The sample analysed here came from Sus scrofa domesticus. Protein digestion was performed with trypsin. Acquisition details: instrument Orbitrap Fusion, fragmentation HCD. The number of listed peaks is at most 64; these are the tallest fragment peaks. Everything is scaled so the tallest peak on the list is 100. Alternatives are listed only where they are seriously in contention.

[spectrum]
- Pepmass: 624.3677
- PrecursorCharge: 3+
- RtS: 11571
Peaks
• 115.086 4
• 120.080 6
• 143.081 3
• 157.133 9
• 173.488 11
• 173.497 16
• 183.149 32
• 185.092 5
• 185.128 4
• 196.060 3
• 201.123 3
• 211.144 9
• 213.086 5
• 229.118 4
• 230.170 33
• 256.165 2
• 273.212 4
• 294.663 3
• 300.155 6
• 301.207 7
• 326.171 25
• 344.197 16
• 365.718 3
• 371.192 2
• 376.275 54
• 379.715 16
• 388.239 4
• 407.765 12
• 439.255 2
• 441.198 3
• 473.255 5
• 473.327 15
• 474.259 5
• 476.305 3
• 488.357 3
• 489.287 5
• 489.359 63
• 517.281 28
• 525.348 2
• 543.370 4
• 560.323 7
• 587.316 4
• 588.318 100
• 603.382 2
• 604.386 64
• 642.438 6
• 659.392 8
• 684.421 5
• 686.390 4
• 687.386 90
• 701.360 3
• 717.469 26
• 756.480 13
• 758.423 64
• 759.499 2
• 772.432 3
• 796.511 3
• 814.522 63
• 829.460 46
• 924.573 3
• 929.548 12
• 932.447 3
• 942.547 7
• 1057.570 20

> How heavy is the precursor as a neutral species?
1870.081 Da, the result of (m/z minus 1.00728) times 3.

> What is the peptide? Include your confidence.
1. [TMT6plex]-ASEAVAALDPLDLK[TMT6plex] (prob. 99%)

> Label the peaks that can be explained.
588.32 b(4) | 687.39 b(5) | 758.42 b(6) | 604.39 y(3) | 489.36 y(2) | 814.52 y(5) | 376.28 y(1) | 829.46 b(7) | 230.17 cleaved tag | 183.15 PL-CO internal | 517.28 b(3) | 717.47 y(4) | 326.17 LDP internal | 1057.57 b(9) | 929.55 y(6) | 407.77 y(5)²⁺ | 157.13 AL-CO internal | 211.14 PL internal | 659.39 a(5) | 301.21 b(1) | 942.55 b(8) | 560.32 a(4) | 300.16 EAV internal | 489.29 a(3) | 185.09 DP-CO internal | 213.09 DP internal | 229.12 LD internal | 115.09 AA-CO internal | 273.21 a(1) | 185.13 AL internal | 388.24 b(2) | 143.08 AA internal | 201.12 LD-CO internal | 796.51 y(5)-H2O | 441.20 DPLD internal | 371.19 EAVA internal | 439.26 LDPL internal | 256.17 AAL internal

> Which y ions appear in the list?
y1, y2, y3, y4, y5 and y6.

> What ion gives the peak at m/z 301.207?
It is b(1) at m/z 301.207: the first residue (A), charge 1+.